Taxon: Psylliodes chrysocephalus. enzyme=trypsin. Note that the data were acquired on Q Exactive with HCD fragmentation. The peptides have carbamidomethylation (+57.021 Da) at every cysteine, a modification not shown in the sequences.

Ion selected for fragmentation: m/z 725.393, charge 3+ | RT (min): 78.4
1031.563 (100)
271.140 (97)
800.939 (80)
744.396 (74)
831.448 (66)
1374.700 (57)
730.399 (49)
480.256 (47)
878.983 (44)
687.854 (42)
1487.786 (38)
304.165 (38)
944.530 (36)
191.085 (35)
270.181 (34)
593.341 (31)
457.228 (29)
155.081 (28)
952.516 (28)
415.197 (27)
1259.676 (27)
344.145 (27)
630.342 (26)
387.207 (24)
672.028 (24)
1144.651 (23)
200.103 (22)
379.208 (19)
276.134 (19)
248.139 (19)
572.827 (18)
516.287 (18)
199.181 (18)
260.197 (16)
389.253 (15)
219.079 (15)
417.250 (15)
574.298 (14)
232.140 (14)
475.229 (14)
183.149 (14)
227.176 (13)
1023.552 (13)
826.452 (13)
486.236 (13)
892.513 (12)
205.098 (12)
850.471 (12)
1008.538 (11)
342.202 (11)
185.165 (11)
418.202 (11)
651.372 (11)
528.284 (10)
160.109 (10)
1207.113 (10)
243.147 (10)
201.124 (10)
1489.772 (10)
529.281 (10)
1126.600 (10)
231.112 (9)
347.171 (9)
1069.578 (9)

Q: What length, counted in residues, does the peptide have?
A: 20 residues in total.

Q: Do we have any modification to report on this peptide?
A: No modification to report.

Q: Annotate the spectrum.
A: {"int IL-CO": 199.181, "int AQ": 200.103, "int IS": 201.124, "int FG": 205.098, "int IL": 227.176, "y2": 232.140, "a3": 243.147, "int QF-CO": 248.139, "int GVI": 270.181, "b3": 271.140, "int QF": 276.134, "int FGV": 304.165, "int ILD": 342.202, "int LDD": 344.145, "int AQF": 347.171, "y3": 379.208, "int FGVI": 417.250, "int ILDD": 457.228, "b5": 475.229, "y4": 480.256, "y9 2+": 516.287, "y10 2+": 572.827, "b6": 574.298, "y5": 593.341, "y11 2+": 630.342, "y12 2+": 687.854, "y6": 730.399, "y13 2+": 744.396, "y14 2+": 800.939, "y7": 831.448, "y15 2+": 850.471, "y16 2+": 878.983, "y8": 944.530, "y17 2+": 952.516, "y9": 1031.563, "y10": 1144.651, "y11": 1259.676, "y12": 1374.700, "y13": 1487.786}

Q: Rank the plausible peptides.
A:
  AAQFGVILDDISLTHLTFGR (secure)
Another precursor seems to contribute: SMGPLCDADTVVHLQHLMLQYVELK, charge 4, m/z 725.11; its peaks: b2 219.079, y2 260.197, b5 486.236, y5 651.372, y7 892.513, y8 1023.552